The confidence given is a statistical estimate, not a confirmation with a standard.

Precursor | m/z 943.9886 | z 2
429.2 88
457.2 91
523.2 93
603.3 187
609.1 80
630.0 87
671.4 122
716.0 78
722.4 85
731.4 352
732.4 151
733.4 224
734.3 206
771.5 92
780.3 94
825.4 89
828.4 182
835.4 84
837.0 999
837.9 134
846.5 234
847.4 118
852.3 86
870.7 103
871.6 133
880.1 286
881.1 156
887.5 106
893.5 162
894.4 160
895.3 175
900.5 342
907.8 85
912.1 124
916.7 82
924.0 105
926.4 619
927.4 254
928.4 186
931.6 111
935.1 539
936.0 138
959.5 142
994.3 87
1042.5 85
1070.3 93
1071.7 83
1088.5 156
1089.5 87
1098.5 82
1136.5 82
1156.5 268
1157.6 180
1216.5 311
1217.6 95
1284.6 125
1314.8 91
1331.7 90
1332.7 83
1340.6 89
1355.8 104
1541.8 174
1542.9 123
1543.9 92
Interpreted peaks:
y6: 603.3
y7 +K: 731.4
y8 +D: 846.5
y9 +I: 959.5
y10 +E: 1088.5
y11 +K: 1216.5
y11^2: 609.1
y12 +D: 1331.7
y13^2 +V: 716.0
y15^2 +IE: 837.0
b4: 457.2
b6 +VD: 671.4
b10: 1156.5
b11 +K: 1284.6
b12 +A: 1355.8
b14 +AD: 1541.8
a4: 429.2
precursor-18^2: 935.1
y7 13C: 732.4
y8 13C: 847.4
y10 13C: 1089.5
b10 13C: 1157.6
y11 13C: 1217.6
y12 13C: 1332.7
b14 13C: 1542.9
Putative peptide: VDIEVDKEIDKAADQAK 99%
Modifications: none; Monoisotopic mass: 1885.9633 Da; Error: -0.3 ppm; Backbone bonds with an ion: 11 of 16; Order taken from the database: V1-D2, I3-E4, A13-D14, Q15-K17

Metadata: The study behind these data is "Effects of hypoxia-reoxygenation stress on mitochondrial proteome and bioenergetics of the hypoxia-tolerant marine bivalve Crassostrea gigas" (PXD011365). The specimen is from Magallana gigas. Experimental condition: material: gill mitochondria; extract: phosphoprotein-enriched mitochondrial proteins. Enzyme: trypsin. The peptide ions were fragmented by CID. Fragments were measured at unit resolution, so match them within 0.5 m/z.